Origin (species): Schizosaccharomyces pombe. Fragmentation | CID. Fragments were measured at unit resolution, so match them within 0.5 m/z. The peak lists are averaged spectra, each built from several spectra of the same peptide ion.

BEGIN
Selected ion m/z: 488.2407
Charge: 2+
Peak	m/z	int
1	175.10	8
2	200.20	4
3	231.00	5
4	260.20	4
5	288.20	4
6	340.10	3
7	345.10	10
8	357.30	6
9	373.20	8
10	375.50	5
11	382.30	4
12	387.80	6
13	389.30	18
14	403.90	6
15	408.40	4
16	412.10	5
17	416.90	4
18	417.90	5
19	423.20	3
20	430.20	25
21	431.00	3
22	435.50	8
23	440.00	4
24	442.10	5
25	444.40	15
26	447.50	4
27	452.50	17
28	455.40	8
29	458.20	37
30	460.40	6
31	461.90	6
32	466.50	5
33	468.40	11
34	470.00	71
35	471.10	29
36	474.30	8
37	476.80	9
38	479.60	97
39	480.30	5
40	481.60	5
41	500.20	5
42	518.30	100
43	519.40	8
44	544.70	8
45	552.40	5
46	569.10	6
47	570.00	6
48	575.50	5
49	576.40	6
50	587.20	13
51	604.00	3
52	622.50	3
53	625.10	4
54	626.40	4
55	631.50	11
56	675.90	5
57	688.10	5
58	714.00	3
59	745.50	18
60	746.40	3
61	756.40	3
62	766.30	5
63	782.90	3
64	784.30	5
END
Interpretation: DDNIETLR (secure)
Modifications: none
Explained intensity: 51%
Cleavages seen: 6 of 7
Protein match: UBX domain-containing protein 4 (ubx4, Q9P7L2)
Organism: Schizosaccharomyces pombe
Fragment assignments:
175.10 y1
231.00 b2
288.20 y2
345.10 b3
373.20 y6^2+
389.30 y3
430.20 a4
458.20 b4
479.60 precursor-18^2+
518.30 y4
519.40 y4 13C
587.20 b5
631.50 y5
745.50 y6
746.40 y6 13C
784.30 b7-17